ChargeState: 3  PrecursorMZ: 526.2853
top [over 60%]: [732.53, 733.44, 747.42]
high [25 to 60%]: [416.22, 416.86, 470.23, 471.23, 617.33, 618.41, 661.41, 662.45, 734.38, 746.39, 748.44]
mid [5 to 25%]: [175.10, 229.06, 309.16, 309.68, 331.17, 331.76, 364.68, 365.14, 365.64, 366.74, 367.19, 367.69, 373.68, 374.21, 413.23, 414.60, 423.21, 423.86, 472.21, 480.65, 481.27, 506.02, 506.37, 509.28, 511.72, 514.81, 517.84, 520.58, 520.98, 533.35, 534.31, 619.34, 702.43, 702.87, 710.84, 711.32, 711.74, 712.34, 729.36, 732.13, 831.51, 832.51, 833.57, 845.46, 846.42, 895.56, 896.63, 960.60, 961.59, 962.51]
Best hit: (+304.21)-LDAGAVEFGTHR
P(correct): 99%
Modifications: a TMTpro tag on the N-terminus
Calculated mass: 1575.8330 Da
Mass error: +0.7 ppm
Matched intensity: 35%
Cleavages seen: 8 of 11
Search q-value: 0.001
Source protein: Large ribosomal subunit protein bL27 (rpmA, A0A291Q7G5)
Protein positions: 62-73
Measured neutral mass: 1575.834 Da
Specificity: one end was not made by the enzyme
Peak labels: 175.10 is y1 | 413.23 is y3 | 470.23 is y4 | 617.33 is y5 | 309.16 is y5^2 | 746.39 is y6 | 373.68 is y6^2 | 845.46 is y7 | 423.21 is y7^2 | 533.35 is b2 | 661.41 is b4 | 732.53 is b5 | 831.51 is b6 | 416.22 is b6^2 | 960.60 is b7 | 481.27 is b7^2 | 729.36 is y6-NH3 | 520.58 is prec-H2O^3 | 534.31 is b2+i

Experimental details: Sample source (organism): Streptomyces formicae. The sample: material: whole-cell biomass; medium: SFM agar; time: 5 days growth. The proteins underwent trypsin digestion. MS/MS on Orbitrap Eclipse, fragmentation by CID. Fragments were measured at unit resolution, so match them within 0.5 m/z.